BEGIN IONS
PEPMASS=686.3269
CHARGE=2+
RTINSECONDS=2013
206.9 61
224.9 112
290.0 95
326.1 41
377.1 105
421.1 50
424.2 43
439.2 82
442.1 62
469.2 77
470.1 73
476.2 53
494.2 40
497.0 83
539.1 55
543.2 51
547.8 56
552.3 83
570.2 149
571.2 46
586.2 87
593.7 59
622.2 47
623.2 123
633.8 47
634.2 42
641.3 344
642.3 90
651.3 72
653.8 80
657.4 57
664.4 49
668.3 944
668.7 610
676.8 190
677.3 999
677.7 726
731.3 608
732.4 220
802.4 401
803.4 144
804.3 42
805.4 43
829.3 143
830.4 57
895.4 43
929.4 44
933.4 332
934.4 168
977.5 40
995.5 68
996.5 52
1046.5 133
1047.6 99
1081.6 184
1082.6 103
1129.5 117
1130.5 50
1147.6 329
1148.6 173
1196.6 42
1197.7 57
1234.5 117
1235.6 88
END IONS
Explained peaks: parent-H2O++ (677.3), y(7)+ (731.3), y(8)+ (802.4), b(6)+ (641.3), y(9)+ (933.4), y(11)+ (1147.6), y(7)+ isotope (732.4), y(11)+ isotope (1148.6), y(9)+ isotope (934.4), b(5)+ (570.2), y(8)+ isotope (803.4), y(10)+ (1046.5), b(6)-H2O+ (623.2), y(12)+ (1234.5), y(11)-H2O+ (1129.5), b(2)+ (224.9), y(3)+ (377.1), y(10)+ isotope (1047.6), b(6)+ isotope (642.3), y(12)+ isotope (1235.6), b(5)-H2O+ (552.3), b(4)+ (439.2), b(10)+ (995.5), b(2)-H2O+ (206.9), b(10)+ isotope (996.5), b(4)-H2O+ (421.1), b(5)+ isotope (571.2), y(6)+ (634.2), b(3)+ (326.1), b(10)-H2O+ (977.5)
Top hit: HSTLMAPAADAMR
Confidence: firm
Modifications: none
Calculated mass: 1370.6435 Da
Precursor mass error: -3.1 ppm
Share of listed intensity explained: 55%
Bonds covered: 8 of 12
Peptide ends: one end was not made by the enzyme
Stretches of unproven order: A8-D10, A11-R13

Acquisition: Source species: Rhizobium cf. leguminosarum. The digesting enzyme was trypsin. The peptide ions were fragmented by CID; the mass spectrometer was LTQ Orbitrap Elite. Fragment tolerance: 0.5 m/z.